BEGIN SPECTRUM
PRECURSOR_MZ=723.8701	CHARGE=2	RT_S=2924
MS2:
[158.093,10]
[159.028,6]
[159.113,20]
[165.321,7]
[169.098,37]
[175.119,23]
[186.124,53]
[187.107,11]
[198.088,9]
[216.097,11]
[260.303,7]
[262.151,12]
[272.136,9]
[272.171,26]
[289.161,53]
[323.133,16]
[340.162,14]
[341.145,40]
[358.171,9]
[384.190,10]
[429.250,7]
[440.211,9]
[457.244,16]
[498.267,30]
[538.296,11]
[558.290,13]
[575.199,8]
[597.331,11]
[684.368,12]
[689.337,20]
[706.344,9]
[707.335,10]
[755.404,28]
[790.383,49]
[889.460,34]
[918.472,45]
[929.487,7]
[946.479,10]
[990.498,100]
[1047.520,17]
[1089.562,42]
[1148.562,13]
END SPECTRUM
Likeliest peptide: GDK(cam)VTVTWVDNR (0.50); (cam)-GDKVTVTWVDNR (0.20); something unlisted (0.30)
Precursor neutral mass: 1445.726 Da
Peaks accounted for (best match): [(158.093, "y_1-NH3"), (175.119, "y_1"), (272.136, "y_2-NH3"), (289.161, "y_2"), (340.162, "b_3-H2O"), (341.145, "b_3-NH3"), (358.171, "b_3"), (440.211, "b_4-NH3"), (457.244, "b_4"), (558.290, "b_5"), (689.337, "y_5"), (790.383, "y_6"), (889.460, "y_7"), (990.498, "y_8"), (1089.562, "y_9")]

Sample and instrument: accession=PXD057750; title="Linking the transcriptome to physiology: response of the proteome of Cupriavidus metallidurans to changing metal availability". The biological material was derived from Cupriavidus metallidurans CH34. The sample: medium: Tris-buffered mineral salt medium with sodium gluconate. Proteins were digested with trypsin. MS instrument: Orbitrap Exploris 480 | fragmentation: HCD.